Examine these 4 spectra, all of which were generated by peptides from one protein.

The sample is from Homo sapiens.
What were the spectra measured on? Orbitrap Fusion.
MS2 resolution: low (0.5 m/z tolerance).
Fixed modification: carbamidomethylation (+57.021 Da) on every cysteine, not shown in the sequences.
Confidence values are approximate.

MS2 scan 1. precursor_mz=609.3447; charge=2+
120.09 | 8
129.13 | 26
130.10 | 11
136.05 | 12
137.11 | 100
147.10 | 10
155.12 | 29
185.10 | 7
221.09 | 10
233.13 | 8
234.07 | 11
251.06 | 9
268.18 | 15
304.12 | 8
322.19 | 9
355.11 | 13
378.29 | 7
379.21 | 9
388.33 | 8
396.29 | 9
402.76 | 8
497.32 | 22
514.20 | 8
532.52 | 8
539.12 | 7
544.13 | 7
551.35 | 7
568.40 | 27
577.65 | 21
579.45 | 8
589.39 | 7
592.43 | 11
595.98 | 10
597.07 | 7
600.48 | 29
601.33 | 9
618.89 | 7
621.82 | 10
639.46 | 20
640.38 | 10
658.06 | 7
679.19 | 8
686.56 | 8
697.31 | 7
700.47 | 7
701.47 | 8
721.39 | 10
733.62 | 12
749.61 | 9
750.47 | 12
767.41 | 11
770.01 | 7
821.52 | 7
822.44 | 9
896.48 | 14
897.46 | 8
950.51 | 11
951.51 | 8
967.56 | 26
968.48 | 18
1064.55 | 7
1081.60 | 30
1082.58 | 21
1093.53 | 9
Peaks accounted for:
155.12 y1
268.18 y2
396.29 y3
497.32 y4
568.40 y5
639.46 y6
767.41 y7
896.48 y8
967.56 y9
1081.60 y10
251.06 b2
322.19 b3
579.45 b5
721.39 b7
822.44 b8
950.51 b9
137.11 y1-H2O
378.29 y3-H2O
379.21 y3-NH3
750.47 y7-NH3
1064.55 y10-NH3
233.13 b2-H2O
234.07 b2-NH3
304.12 b3-H2O
532.52 b10++ or y10-H2O++
600.48 precursor-H2O++
640.38 y6 isotope
897.46 y8 isotope
951.51 b9 isotope
968.48 y9 isotope
1082.58 y10 isotope
Interpretation: K[+8.0142]NAEQAATQLK[+8.0142]
Certainty: almost certain, 99%
Could also be: -

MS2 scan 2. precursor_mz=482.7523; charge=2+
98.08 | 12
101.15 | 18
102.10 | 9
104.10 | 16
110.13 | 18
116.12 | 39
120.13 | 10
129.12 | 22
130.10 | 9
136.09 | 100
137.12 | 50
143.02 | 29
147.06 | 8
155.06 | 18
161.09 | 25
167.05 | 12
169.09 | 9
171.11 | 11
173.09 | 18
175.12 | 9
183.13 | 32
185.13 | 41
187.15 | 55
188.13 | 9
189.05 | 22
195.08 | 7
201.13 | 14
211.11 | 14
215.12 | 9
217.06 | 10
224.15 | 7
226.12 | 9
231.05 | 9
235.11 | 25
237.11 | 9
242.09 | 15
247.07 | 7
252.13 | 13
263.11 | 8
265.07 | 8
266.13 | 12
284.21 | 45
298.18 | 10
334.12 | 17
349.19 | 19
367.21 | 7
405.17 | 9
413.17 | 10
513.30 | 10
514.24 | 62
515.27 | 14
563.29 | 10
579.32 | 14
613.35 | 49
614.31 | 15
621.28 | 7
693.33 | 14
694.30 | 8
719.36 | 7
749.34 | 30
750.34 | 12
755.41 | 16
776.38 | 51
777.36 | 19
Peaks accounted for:
185.13 y1
284.21 y2
413.17 y3
514.24 y4
613.35 y5
776.38 y6
189.05 b2
266.13 y2-H2O
171.11 b2-H2O
334.12 b3-H2O
161.09 a2
136.09 Imm-Y
515.27 y4 isotope
614.31 y5 isotope
777.36 y6 isotope
Interpretation: STYVTEVR[+10.0083]
Certainty: almost certain, 99%
Could also be: -

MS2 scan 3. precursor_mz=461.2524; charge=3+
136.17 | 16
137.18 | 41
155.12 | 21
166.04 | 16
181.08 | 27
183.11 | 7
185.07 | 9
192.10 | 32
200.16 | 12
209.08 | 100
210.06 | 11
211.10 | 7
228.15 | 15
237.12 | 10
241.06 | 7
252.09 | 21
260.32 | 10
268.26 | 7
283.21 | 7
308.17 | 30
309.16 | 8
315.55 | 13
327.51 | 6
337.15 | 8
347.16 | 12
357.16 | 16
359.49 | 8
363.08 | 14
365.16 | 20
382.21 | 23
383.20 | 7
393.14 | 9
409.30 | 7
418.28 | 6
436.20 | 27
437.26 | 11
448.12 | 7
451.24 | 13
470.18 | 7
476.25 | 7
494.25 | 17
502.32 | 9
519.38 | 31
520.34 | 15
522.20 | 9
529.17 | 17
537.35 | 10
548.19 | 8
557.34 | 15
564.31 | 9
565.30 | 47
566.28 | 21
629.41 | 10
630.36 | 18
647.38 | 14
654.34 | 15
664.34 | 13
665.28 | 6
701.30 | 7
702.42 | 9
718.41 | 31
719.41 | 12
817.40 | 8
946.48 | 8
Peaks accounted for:
155.12 y1
268.26 y2
382.21 y3
519.38 y4
260.32 y4++
647.38 y5
718.41 y6
817.40 y7
409.30 y7++
946.48 y8
209.08 b2
308.17 b3
436.20 b4
565.30 b5
283.21 b5++
664.34 b6
137.18 y1-H2O
502.32 y4-NH3
630.36 y5-NH3
701.30 y6-NH3
418.28 b4-H2O
548.19 b5-NH3
181.08 a2
192.10 y3++ or b2-NH3
383.20 y3 isotope
437.26 b4 isotope
566.28 b5 isotope
665.28 b6 isotope
719.41 y6 isotope
Interpretation: AHVQEVAQHNLK[+8.0142]
Certainty: almost certain, 99%
Could also be: -

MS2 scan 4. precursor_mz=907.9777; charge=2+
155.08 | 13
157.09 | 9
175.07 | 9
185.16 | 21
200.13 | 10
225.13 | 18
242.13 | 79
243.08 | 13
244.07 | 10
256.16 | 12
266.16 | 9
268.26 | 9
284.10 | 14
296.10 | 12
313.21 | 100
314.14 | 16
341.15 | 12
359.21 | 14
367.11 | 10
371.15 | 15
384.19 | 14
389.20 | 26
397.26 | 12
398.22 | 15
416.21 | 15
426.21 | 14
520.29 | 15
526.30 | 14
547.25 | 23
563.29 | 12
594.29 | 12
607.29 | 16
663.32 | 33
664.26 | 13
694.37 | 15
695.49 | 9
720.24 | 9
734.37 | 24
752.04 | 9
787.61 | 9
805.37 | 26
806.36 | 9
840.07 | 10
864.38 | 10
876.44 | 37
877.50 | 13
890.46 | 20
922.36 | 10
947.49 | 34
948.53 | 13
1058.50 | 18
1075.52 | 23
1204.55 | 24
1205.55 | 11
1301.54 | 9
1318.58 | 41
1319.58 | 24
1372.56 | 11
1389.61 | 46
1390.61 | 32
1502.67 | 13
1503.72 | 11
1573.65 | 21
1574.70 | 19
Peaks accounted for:
155.08 y1
284.10 y2
397.26 y3
526.30 y4
663.32 y5
734.37 y6
805.37 y7
876.44 y8
947.49 y9
1075.52 y10
1204.55 y11
1318.58 y12
1389.61 y13
1502.67 y14
752.04 y14++
1573.65 y15
787.61 y15++
242.13 b2
313.21 b3
426.21 b4
266.16 y2-H2O
1058.50 y10-NH3
1301.54 y12-NH3
225.13 b2-NH3
296.10 b3-NH3
594.29 b6-NH3
922.36 b9-NH3
398.22 a4
664.26 y5 isotope
806.36 y7 isotope
877.50 y8 isotope
948.53 y9 isotope
1205.55 y11 isotope
1319.58 y12 isotope
1390.61 y13 isotope
1503.72 y14 isotope
1574.70 y15 isotope
Interpretation: LQALANEQAAAAHELEK[+8.0142]
Certainty: almost certain, 99%
Could also be: -

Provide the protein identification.
Kinectin (KTN1, Q86UP2).

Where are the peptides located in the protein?
KNAEQAATQLK (477-487), LQALANEQAAAAHELEK (654-670), AHVQEVAQHNLK (909-920), STYVTEVR (1221-1228).

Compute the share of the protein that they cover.
48 of 1357 residues covered (4%).